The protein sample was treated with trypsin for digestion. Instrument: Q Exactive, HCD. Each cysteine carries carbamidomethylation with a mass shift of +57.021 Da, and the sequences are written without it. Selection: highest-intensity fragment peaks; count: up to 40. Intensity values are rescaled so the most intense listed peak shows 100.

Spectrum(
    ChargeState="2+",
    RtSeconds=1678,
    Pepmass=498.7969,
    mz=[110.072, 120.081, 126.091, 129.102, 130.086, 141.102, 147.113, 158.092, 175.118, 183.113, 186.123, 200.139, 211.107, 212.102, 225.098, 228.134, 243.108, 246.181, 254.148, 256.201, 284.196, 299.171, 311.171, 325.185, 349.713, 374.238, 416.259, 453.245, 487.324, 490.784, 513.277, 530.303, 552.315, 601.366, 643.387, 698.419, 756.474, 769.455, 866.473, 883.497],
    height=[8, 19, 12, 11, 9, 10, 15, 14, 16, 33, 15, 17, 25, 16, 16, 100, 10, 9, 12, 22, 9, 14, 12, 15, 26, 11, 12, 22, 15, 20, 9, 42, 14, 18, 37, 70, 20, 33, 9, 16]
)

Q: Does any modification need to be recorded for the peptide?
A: No.

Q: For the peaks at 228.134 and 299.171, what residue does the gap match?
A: Gap of 71.037 observed, consistent with residue mass 71.037 for alanine (A).

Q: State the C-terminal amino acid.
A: Lysine, K.

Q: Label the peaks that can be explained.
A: 147.113 y1 +K; 246.181 y2 +V; 374.238 y3 +Q; 487.324 y4 +L; 601.366 y5 +N; 698.419 y6 +P; 349.713 y6²⁺; 769.455 y7 +A; 883.497 y8 +N; 228.134 b2 +LN; 299.171 b3 +A; 129.102 y1-H2O; 130.086 y1-NH3; 866.473 y8-NH3; 211.107 b2-NH3; 200.139 a2; 212.102 internal PN; 325.185 internal PNL; 453.245 internal PNLQ; 552.315 internal PNLQV

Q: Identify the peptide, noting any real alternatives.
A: LNAPNLQVK
Certainty: 0.99

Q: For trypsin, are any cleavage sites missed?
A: The peptide contains none.

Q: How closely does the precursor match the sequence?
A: theoretical_mz=498.7955; error=+2.9 ppm.

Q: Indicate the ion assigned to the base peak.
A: m/z 228.134 is due to b2, that is, the first 2 residues (LN), charge 1+.

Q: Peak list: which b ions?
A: b2 and b3.